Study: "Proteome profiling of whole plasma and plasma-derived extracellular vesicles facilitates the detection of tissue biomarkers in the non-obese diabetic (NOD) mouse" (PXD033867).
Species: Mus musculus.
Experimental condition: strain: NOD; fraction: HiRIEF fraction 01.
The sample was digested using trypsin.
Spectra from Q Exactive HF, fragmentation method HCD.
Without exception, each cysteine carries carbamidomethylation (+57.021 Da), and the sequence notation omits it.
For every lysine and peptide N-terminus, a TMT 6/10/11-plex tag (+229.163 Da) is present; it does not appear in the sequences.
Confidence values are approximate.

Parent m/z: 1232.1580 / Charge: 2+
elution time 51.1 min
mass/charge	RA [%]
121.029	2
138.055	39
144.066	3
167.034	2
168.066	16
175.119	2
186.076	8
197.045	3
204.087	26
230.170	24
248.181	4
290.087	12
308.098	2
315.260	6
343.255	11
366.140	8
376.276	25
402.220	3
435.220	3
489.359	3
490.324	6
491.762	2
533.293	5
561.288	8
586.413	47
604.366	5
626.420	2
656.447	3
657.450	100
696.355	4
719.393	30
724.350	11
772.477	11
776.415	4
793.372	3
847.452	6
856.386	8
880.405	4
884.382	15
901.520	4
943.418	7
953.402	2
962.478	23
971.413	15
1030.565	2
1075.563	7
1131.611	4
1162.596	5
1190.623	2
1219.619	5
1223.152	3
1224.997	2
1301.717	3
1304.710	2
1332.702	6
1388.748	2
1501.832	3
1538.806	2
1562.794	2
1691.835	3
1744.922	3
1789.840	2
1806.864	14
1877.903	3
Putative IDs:
1) IFNN[Deamidated]GADLSGITEEN[Deamidated]APLK | secure, 99%
Calculated monoisotopic mass: 2462.2946 Da
Explained intensity: 62%
Measured neutral mass: 2462.301 Da
Assignments: intact tag at 230.170 | a1 at 315.260 | b1 at 343.255 | y1 at 376.276 | y2 at 489.359 | b2 at 490.324 | y3 at 586.413 | b3 at 604.366 | y4 at 657.450 | b4 at 719.393 | y5 at 772.477 | b5 at 776.415 | b6 at 847.452 | y6 at 901.520 | b7 at 962.478 | y7 at 1030.565 | b8 at 1075.563 | y8 at 1131.611 | b9 at 1162.596 | b10 at 1219.619 | prec-H2O++ at 1223.152 | y10 at 1301.717 | a11 at 1304.710 | b11 at 1332.702 | y11 at 1388.748 | y12 at 1501.832 | b13 at 1562.794 | b14 at 1691.835 | y15 at 1744.922 | b15-NH3 at 1789.840 | b15 at 1806.864 | b16 at 1877.903